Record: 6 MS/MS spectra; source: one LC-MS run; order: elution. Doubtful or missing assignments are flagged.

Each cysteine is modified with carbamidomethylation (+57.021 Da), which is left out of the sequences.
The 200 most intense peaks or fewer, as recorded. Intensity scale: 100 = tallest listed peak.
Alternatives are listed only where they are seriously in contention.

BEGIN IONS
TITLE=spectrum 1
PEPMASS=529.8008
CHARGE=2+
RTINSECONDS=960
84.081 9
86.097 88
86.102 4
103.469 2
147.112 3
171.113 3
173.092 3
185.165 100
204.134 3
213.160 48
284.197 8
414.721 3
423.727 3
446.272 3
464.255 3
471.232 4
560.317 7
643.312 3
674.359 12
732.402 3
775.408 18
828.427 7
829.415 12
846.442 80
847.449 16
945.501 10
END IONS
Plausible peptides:
* IVATNNK[GG]GK - 0.99
PTMs: a diglycine remnant of ubiquitin on K7; Monoisotopic mass: 1057.5880 Da; Explained intensity: 95%; Cleavages seen: 7 of 8; Protein: Thioredoxin reductase 1, cytoplasmic (Txnrd1, Q9JMH6); Residues: 254-262
Fragment ions: 84.081 imm(K-NH3), 86.097 imm(L/I), 147.112 y1+, 171.113 int VA, 173.092 int AT, 185.165 a2+, 204.134 y2+, 213.160 b2+, 284.197 b3+, 414.721 y7-H2O++, 423.727 y7++, 446.272 y3+, 464.255 y8-H2O++, 471.232 int NNK[GG], 560.317 y4+, 674.359 y5+, 775.408 y6+, 828.427 y7-H2O+, 829.415 y7-NH3+, 846.442 y7+, 847.449 y7+ iso1

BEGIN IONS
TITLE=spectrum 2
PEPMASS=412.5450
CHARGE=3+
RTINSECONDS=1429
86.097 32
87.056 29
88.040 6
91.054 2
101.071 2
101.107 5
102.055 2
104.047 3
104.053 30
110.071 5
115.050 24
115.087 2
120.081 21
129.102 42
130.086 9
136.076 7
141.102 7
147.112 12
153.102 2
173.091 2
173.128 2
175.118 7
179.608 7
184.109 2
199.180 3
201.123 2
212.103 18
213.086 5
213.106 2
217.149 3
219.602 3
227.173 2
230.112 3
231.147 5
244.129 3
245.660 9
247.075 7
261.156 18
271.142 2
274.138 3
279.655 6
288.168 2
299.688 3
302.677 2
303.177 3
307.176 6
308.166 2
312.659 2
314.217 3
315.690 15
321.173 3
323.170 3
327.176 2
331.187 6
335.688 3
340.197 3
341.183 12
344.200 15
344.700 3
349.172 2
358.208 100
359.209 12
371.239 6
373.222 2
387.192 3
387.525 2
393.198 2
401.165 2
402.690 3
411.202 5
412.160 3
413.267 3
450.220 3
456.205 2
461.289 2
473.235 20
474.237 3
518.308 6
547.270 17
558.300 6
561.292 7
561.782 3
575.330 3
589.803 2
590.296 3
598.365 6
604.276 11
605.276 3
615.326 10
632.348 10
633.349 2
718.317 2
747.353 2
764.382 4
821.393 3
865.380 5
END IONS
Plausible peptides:
* KK[GG]FNMDPNK - 0.60
* K[GG]KFNMDPNK - 0.40
Protein: Cytohesin-4 (Cyth4, Q80YW0); Residues: 70-78
Fragment ions for the first candidate: 87.056 imm(N), 88.040 imm(D), 101.107 a1+, 104.053 imm(M), 120.081 imm(F), 129.102 y1-H2O+, 130.086 y1-NH3+, 147.112 y1+, 179.608 y3++, 184.109 int PN-CO, 212.103 int PN, 213.086 int DP, 213.106 int PN iso1, 244.129 y2-NH3+, 247.075 int MD, 261.156 y2+, 308.166 b4-NH3++, 340.197 y3-H2O+, 341.183 y3-NH3+, 358.208 y3+, 359.209 y3+ iso1, 371.239 b2+, 456.205 y4-NH3+, 473.235 y4+, 474.237 y4+ iso1, 518.308 b3+, 604.276 y5+, 605.276 y5+ iso1, 615.326 b4-NH3+, 632.348 b4+, 633.349 b4+ iso1, 718.317 y6+, 865.380 y7+

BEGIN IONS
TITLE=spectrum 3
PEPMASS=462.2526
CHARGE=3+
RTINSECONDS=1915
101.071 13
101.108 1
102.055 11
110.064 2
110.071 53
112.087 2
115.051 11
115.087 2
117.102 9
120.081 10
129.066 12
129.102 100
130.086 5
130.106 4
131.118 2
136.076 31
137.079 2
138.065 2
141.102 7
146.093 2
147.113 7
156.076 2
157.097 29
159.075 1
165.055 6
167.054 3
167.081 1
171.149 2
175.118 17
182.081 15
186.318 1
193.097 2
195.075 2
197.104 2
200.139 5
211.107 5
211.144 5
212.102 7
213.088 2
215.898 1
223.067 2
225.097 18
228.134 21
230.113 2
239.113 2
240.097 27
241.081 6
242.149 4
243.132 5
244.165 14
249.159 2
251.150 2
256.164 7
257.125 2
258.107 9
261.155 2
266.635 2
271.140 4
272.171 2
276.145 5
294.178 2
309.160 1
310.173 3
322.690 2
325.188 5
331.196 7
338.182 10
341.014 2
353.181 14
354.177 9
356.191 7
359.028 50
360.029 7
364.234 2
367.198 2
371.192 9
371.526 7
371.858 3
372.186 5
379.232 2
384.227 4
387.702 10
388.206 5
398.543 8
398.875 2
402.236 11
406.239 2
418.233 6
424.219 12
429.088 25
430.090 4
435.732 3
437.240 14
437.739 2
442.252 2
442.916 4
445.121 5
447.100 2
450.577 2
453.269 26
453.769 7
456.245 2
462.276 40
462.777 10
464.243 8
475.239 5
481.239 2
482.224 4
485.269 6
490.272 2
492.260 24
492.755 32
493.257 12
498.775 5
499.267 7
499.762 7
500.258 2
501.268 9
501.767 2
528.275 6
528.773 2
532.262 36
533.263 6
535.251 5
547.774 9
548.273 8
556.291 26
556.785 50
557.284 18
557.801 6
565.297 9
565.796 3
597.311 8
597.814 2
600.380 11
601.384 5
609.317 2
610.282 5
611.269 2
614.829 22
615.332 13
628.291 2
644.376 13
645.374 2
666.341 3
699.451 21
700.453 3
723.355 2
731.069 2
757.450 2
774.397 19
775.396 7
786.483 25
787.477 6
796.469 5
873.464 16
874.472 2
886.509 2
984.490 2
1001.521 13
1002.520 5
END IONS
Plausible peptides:
* GVVQQVK[GG]GHYR - 0.99
PTMs: a diglycine remnant of ubiquitin on K7; Monoisotopic mass: 1383.7371 Da; Explained intensity: 45%; Cleavages seen: 9 of 10; Protein: Major centromere autoantigen B (Cenpb, P27790); Residues: 328-338
Fragment ions: 101.071 imm(Q), 110.071 imm(H), 112.087 imm(R-NH3), 129.102 a2+, 130.106 a2+ iso1, 136.076 imm(Y), 137.079 imm(Y) iso1, 157.097 b2+, 175.118 y1+, 200.139 int VQ-CO, 228.134 int VQ, 256.164 b3+, 257.125 int QQ, 266.635 y4++, 338.182 y2+, 356.191 int VQQ, 367.198 b4-NH3+, 384.227 b4+, 387.702 y5++, 388.206 y5++ iso1, 437.240 y6++, 437.739 y6++ iso1, 456.245 p-H2O+++, 475.239 y3+, 492.755 y7-NH3++, 493.257 y7-NH3++ iso1, 501.268 y7++, 501.767 y7++ iso1, 532.262 y4+, 533.263 y4+ iso1, 556.785 y8-NH3++, 557.284 y8-NH3++ iso1, 565.297 y8++, 565.796 y8++ iso1, 597.311 b10-NH3++, 597.814 b10-NH3++ iso1, 614.829 y9++, 615.332 y9++ iso1, 774.397 y5+, 775.396 y5+ iso1, 873.464 y6+, 874.472 y6+ iso1, 984.490 y7-NH3+, 1001.521 y7+, 1002.520 y7+ iso1

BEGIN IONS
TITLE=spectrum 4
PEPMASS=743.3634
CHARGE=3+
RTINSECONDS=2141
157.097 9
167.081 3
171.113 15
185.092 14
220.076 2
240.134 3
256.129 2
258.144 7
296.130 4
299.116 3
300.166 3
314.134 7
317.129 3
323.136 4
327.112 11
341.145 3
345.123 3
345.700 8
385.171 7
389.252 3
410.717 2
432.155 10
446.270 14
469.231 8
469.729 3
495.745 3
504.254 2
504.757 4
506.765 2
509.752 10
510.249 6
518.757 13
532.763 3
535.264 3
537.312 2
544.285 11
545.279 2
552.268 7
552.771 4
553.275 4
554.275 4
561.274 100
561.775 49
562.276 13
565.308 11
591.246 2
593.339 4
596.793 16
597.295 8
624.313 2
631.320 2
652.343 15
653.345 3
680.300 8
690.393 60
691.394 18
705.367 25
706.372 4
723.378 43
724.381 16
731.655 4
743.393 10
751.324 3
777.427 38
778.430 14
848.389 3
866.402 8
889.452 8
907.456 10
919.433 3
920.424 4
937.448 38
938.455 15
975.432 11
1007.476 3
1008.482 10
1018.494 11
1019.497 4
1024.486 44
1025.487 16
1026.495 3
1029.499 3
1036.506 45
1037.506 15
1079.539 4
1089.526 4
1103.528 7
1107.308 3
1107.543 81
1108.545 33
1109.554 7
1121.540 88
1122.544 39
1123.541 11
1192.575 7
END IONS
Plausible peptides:
* VASVAHSAPSEAPSCSPFGK[GG]K - 0.99
PTMs: a diglycine remnant of ubiquitin on K20; Monoisotopic mass: 2227.0692 Da; Explained intensity: 90%; Cleavages seen: 16 of 20; Protein: 55 kDa erythrocyte membrane protein (Mpp1, P70290); Residues: 228-248
Fragment ions: 157.097 int PS-CO, 167.081 int PS-H2O, 171.113 b2+, 185.092 int PS, 240.134 b3-H2O+, 256.129 int SAP, 258.144 b3+, 300.166 int GK[GG], 314.134 int PSE, 327.112 int PSC-H2O, 345.123 int PSC, 345.700 y5++, 385.171 int APSE, 389.252 y2+, 410.717 b9++, 432.155 int PSCS, 446.270 y3+, 469.231 y7++, 469.729 y7++ iso1, 509.752 b11-H2O++, 510.249 b11-H2O++ iso1, 518.757 b11++, 537.312 a6+, 544.285 int PFGK[GG], 552.268 y9-H2O++, 552.771 y9-H2O++ iso1, 553.275 y9-H2O++ iso2, 561.274 y9++, 561.775 y9++ iso1, 562.276 y9++ iso2, 565.308 b6+, 593.339 y4+, 596.793 y10++, 597.295 y10++ iso1, 652.343 b7+, 653.345 b7+ iso1, 690.393 y5+, 691.394 y5+ iso1, 705.367 b8-H2O+, 706.372 b8-H2O+ iso1, 723.378 b8+, 724.381 b8+ iso1, 777.427 y6+, 778.430 y6+ iso1, 889.452 b10-H2O+, 907.456 b10+, 920.424 b19++, 937.448 y7+, 938.455 y7+ iso1, 1018.494 b11-H2O+, 1019.497 b11-H2O+ iso1, 1024.486 y8+, 1025.487 y8+ iso1, 1026.495 y8+ iso2, 1029.499 y19++, 1036.506 b11+, 1037.506 b11+ iso1, 1089.526 b12-H2O+, 1103.528 y9-H2O+, 1107.543 b12+, 1108.545 b12+ iso1, 1109.554 b12+ iso2, 1121.540 y9+, 1122.544 y9+ iso1, 1123.541 y9+ iso2, 1192.575 y10+

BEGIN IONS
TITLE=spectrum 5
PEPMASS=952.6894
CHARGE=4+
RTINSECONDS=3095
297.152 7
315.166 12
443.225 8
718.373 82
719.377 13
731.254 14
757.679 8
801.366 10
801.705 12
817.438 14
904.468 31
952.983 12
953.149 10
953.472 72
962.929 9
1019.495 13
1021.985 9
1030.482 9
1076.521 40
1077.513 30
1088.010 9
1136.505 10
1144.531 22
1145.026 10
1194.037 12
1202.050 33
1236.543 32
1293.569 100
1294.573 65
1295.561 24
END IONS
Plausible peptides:
* NSLQGEQK[GG]SYVTHVADSTNNNLGCGDSVSEEVVR - 0.90
PTMs: a diglycine remnant of ubiquitin on K8; Monoisotopic mass: 3806.7402 Da; Explained intensity: 66%; Cleavages seen: 12 of 33; Protein: Probable helicase senataxin (Setx, A2AKX3); Residues: 1089-1122
Fragment ions: 297.152 b3-H2O+, 315.166 b3+, 443.225 b4+, 718.373 y6+, 719.377 y6+ iso1, 801.366 b21+++, 801.705 b21+++ iso1, 817.438 y7+, 904.468 y8+, 1019.495 y9+, 1030.482 b18++, 1076.521 y10+, 1144.531 b20++, 1145.026 b20++ iso1, 1236.543 y11+, 1293.569 y12+, 1294.573 y12+ iso1

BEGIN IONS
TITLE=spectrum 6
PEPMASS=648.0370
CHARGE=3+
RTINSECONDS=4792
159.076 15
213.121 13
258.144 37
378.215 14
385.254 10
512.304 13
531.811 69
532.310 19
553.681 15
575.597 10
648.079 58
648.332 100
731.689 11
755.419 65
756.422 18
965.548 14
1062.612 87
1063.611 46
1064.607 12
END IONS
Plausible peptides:
* SAVFLSFKPPIPCLPLR - 0.90
PTMs: only the fixed ones; Monoisotopic mass: 1941.0910 Da; Explained intensity: 65%; Cleavages seen: 6 of 16; Protein: Lethal(3)malignant brain tumor-like protein 3 (L3mbtl3, Q8BLB7); Residues: 773-789
Fragment ions: 159.076 b2+, 258.144 b3+, 378.215 y6++, 385.254 y3+, 531.811 y9++, 532.310 y9++ iso1, 755.419 y6+, 756.422 y6+ iso1, 965.548 y8+, 1062.612 y9+, 1063.611 y9+ iso1, 1064.607 y9+ iso2

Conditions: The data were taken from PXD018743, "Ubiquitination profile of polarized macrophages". The sample analysed here came from Mus musculus. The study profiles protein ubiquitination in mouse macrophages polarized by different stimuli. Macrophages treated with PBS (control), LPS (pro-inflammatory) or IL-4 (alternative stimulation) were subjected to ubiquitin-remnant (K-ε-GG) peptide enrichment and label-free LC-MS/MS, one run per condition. Sample details: material: macrophages; treatment: interleukin-4; extract: K-ε-GG ubiquitin remnant peptide enrichment. The peptides result from digestion with trypsin. Acquisition details: instrument Q Exactive, fragmentation HCD.